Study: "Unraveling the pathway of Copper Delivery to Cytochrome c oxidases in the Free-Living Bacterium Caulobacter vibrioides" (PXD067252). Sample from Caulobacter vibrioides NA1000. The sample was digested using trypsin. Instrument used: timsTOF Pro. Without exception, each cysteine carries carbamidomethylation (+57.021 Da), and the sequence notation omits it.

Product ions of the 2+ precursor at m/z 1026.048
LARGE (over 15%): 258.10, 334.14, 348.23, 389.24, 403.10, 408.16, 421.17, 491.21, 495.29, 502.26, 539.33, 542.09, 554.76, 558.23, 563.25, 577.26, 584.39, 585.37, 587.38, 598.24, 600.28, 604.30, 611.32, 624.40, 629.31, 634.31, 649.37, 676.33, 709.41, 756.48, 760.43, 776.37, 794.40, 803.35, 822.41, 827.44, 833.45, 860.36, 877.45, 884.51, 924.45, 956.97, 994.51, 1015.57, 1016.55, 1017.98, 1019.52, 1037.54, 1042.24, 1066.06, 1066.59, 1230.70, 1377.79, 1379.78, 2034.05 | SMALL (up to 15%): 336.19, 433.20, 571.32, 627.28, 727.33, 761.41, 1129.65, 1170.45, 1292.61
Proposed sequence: ADFVELFTIMEGLPVTIR (90%)
Modifications: none
Theoretical neutral mass: 2050.0809 Da
Intensity explained: 18%
Bond coverage: 6 of 17
Source protein: Pyruvate, phosphate dikinase (CCNA_01538, A0A0H3C7L8)
Precursor neutral mass: 2050.081 Da
Residues the ladder does not order: A1-F3, V4-F7, T8-I9, E11-L13, P14-V15, T16-R18
Explained peaks: 585.37 = y_5 | 884.51 = y_8 | 822.41 = b_7 | 1015.57 = y_9 | 334.14 = b_3 | 389.24 = y_3